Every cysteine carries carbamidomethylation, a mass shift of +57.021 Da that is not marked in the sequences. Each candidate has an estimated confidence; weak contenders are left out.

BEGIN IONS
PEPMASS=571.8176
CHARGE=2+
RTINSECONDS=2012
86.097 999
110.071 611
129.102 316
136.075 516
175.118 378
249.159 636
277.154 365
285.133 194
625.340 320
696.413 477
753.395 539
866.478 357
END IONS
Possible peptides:
  IYIQAHIER	0.99
Monoisotopic mass: 1141.6244 Da
Mass error: -3.3 ppm
Bonds covered: 4 of 8
From protein: Protein kinase C beta type (PRKCB, P05126)
Position in protein: 162-170
Protein's organism: Bos taurus
Stretches of unproven order: I1-Y2, A5-E8
Peak labels:
86.097: immonium L/I
110.071: immonium H
136.075: immonium Y
175.118: y1
249.159: a2
277.154: b2
625.340: y5
753.395: y6
866.478: y7

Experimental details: The sample originates from Bos taurus. Experimental condition: strain: TBL20 (BL20 infected with Theileria annulata Hissar); material: extracellular vesicles from culture supernatant; treatment: Theileria annulata infection; time: 12 hours conditioning; medium: RPMI with 20% EV-depleted fetal calf serum; extract: ultracentrifugation EV pellet, tryptic digest. The sample was digested using trypsin. Data acquired on Q Exactive.